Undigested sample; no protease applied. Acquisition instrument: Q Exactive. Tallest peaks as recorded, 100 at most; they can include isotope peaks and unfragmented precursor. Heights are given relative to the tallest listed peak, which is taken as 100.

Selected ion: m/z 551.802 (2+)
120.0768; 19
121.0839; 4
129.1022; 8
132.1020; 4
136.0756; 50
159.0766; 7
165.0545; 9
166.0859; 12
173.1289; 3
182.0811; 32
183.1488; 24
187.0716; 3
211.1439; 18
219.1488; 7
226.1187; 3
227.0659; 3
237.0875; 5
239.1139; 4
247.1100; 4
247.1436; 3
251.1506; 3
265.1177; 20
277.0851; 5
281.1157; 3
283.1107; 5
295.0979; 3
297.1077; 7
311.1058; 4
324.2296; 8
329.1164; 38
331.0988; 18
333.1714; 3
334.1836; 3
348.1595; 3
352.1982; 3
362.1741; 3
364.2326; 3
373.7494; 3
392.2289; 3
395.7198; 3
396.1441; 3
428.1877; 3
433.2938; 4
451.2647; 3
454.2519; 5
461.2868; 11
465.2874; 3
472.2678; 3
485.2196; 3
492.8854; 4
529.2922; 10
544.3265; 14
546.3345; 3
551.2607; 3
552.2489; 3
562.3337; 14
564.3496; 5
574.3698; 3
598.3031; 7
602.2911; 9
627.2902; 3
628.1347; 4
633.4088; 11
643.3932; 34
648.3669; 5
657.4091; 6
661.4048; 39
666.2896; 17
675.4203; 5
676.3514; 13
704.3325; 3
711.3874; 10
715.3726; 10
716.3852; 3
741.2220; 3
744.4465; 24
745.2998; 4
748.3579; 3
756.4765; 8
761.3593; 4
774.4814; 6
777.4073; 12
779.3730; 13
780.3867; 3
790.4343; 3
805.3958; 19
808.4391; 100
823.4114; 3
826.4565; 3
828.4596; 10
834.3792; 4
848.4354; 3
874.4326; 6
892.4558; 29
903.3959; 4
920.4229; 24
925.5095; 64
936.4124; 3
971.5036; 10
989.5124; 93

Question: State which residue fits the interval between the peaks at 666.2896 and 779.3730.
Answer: The residue mass of leucine or isoleucine (L/I) is 113.0841, which matches the gap of 113.0834.

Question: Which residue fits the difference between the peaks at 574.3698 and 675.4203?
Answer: Taking the difference yields 101.0505, in agreement with threonine (T), residue mass 101.0477.

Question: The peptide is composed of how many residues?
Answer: A total of 9 residues.

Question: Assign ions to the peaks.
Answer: 182.0811 (y1 +Y), 329.1164 (y2 +M[Oxidation]), 428.1877 (y3 +V), 666.2896 (y5 +HT), 779.3730 (y6 +L), 892.4558 (y7 +L), 989.5124 (y8 +P), 211.1439 (b2 +IP), 324.2296 (b3 +L), 574.3698 (b5 +LH), 675.4203 (b6 +T), 774.4814 (b7 +V), 265.1177 (y2-CH4SO), 311.1058 (y2-H2O), 602.2911 (y5-CH4SO), 715.3726 (y6-CH4SO), 761.3593 (y6-H2O), 828.4596 (y7-CH4SO), 925.5095 (y8-CH4SO), 971.5036 (y8-H2O), 657.4091 (b6-H2O), 756.4765 (b7-H2O), 183.1488 (a2), 348.1595 (int TVM[Oxidation]), 352.1982 (int LHT), 364.2326 (int LLH), 451.2647 (int LHTV), 461.2868 (int PLLH), 485.2196 (int HTVM[Oxidation]), 562.3337 (int PLLHT), 661.4048 (int PLLHTV), 136.0756 (immonium Y)

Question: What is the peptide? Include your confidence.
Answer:
1) IPLLHTVM[Oxidation]Y, 99%